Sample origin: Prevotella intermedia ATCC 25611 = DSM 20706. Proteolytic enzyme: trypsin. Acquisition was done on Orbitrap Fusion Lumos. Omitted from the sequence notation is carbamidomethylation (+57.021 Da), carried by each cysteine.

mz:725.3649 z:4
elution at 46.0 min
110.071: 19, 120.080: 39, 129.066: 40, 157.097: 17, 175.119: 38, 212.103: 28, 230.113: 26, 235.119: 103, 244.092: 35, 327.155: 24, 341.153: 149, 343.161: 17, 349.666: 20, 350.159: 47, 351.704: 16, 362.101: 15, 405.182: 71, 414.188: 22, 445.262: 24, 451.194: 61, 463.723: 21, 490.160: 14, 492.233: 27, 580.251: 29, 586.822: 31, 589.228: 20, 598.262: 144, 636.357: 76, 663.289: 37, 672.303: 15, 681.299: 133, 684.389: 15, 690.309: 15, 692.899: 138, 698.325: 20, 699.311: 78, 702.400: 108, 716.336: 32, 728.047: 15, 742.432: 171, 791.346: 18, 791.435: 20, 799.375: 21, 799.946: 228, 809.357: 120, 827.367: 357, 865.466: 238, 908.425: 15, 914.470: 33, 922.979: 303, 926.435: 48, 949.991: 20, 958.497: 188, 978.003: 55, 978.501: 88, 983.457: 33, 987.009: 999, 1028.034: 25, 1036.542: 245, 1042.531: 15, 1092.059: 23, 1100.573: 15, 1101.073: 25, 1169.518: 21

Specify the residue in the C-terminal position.
Arginine, symbol R.

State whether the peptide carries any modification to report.
No reportable modification.

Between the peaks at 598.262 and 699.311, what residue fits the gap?
Peak-to-peak difference 101.049; matches threonine (T), residue mass 101.048.

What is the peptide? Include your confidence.
1. HPSEFTQVGADMDVIVLEIDKENRR (confidence 99%)

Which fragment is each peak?
- y17^2, 987.009
- b7, 827.367
- y15^2, 922.979
- y18^2, 1036.542
- y14^2, 865.466
- y13^2, 799.946
- y16^2, 958.497
- y12^2, 742.432
- b6-H2O^2, 341.153
- b5, 598.262
- y11^2, 692.899
- b6-H2O, 681.299
- b7-H2O, 809.357
- y5, 702.400
- b2, 235.119
- y17-NH3^2, 978.501
- b6, 699.311
- y10^2, 636.357
- b7-H2O^2, 405.182
- b4, 451.194
- y17-H2O^2, 978.003
- b8, 926.435
- b6^2, 350.159
- internal-GA, 129.066
- imm(F), 120.080
- y1, 175.119
- internal-EN, 244.092
- y15-NH3^2, 914.470
- b9, 983.457
- y9^2, 586.822
- b5-H2O, 580.251
- internal-TQ-H2O, 212.103
- b9^2, 492.233
- internal-TQ, 230.113
- y18-NH3^2, 1028.034
- y19^2 13C, 1101.073
- y3, 445.262
- y19-NH3^2, 1092.059
- b7^2, 414.188
- b11, 1169.518
- a7, 799.375
- b8^2, 463.723
- y16-NH3^2, 949.991
- y13-NH3^2, 791.435
- imm(H), 110.071
- internal-VGAD, 343.161
- internal-VG, 157.097
- y5^2, 351.704
- internal-PSEFTQ, 690.309
- y5-H2O, 684.389
- b8-H2O, 908.425
- y8-NH3, 1042.531
- y19^2, 1100.573
- internal-DMD, 362.101

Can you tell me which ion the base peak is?
What appears at m/z 987.009 is y17^2, namely the last 17 residues (GADMDVIVLEIDKENRR), charge 2+.

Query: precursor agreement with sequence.
The calculated m/z is 725.3658, so the error is -1.3 ppm.

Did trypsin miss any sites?
2, on the C-terminal side of K21 and R24.